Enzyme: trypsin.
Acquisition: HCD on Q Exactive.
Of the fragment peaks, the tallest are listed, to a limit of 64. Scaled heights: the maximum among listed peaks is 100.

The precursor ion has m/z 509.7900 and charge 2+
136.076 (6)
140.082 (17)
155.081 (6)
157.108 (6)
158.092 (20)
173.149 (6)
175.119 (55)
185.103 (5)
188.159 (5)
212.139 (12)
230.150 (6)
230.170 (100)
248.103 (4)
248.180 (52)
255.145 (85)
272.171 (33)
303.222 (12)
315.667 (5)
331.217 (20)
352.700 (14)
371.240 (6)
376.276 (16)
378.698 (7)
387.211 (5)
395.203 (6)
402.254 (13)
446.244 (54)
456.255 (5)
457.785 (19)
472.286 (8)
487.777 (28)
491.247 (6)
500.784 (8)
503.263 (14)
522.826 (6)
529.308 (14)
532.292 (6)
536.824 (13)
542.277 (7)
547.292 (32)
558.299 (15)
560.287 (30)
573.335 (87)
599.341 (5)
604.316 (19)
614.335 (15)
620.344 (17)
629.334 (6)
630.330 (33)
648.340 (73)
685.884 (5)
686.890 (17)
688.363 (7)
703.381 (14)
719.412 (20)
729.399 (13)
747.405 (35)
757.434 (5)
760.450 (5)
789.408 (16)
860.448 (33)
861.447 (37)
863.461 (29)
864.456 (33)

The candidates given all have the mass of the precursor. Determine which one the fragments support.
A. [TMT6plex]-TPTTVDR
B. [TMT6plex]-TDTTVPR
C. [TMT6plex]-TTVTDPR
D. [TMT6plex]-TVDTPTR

Answer: B
How many b and y ions match? 4 for A, 11 for B, 5 for C and 3 for D.

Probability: 0.99
Marked peaks:
ion	m/z
y1-18	157.11
y1-17	158.09
y1	175.12
intact tag	230.17
y2-17	255.15
y2	272.17
a1	303.22
b1	331.22
y3	371.24
b2	446.24
y4	472.29
precursor-18^2	500.78
b3	547.29
y5	573.34
a4	620.34
b4-18	630.33
b4	648.34
y6	688.36
a5	719.41
b5-18	729.40
b5	747.41